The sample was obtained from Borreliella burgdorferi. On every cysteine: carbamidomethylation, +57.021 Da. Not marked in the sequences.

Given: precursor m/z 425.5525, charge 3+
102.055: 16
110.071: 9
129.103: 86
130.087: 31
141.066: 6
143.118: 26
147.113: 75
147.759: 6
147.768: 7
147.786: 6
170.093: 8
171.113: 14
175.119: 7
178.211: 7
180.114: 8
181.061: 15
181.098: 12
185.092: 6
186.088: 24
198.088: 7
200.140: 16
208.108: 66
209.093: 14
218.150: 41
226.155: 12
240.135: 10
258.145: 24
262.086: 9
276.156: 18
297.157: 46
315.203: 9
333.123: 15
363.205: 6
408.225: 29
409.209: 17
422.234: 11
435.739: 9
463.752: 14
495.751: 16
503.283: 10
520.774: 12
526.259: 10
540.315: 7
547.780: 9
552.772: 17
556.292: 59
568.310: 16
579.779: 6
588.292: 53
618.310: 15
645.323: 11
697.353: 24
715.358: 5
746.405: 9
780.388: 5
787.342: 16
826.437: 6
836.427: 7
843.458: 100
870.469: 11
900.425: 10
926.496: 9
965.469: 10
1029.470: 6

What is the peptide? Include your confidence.
VANM(ox)PKDNIEK
Confidence: almost certain

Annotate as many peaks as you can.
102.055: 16 immonium E
110.071: 9 ?
129.103: 86 y1-H2O
130.087: 31 y1-NH3
141.066: 6 ?
143.118: 26 a2
147.113: 75 y1
147.759: 6 ?
147.768: 7 ?
147.786: 6 ?
170.093: 8 ?
171.113: 14 b2
175.119: 7 ?
178.211: 7 ?
180.114: 8 ?
181.061: 15 ?
181.098: 12 ?
185.092: 6 ?
186.088: 24 ?
198.088: 7 ?
200.140: 16 ?
208.108: 66 ?
209.093: 14 ?
218.150: 41 ?
226.155: 12 ?
240.135: 10 ?
258.145: 24 y2-H2O
262.086: 9 ?
276.156: 18 y2
297.157: 46 ?
315.203: 9 ?
333.123: 15 internal ANM(ox)
363.205: 6 ?
408.225: 29 ?
409.209: 17 ?
422.234: 11 y7^2+
435.739: 9 ?
463.752: 14 y8-CH4SO^2+
495.751: 16 y8^2+
503.283: 10 y4
520.774: 12 y9-CH4SO^2+
526.259: 10 ?
540.315: 7 ?
547.780: 9 ?
552.772: 17 y9^2+
556.292: 59 y10-CH4SO^2+
568.310: 16 internal PKDNI
579.779: 6 y10-NH3^2+
588.292: 53 y10^2+
618.310: 15 y5
645.323: 11 ?
697.353: 24 internal PKDNIE
715.358: 5 ?
746.405: 9 y6
780.388: 5 ?
787.342: 16 ?
826.437: 6 y7-NH3
836.427: 7 ?
843.458: 100 y7
870.469: 11 ?
900.425: 10 ?
926.496: 9 y8-CH4SO
965.469: 10 ?
1029.470: 6 ?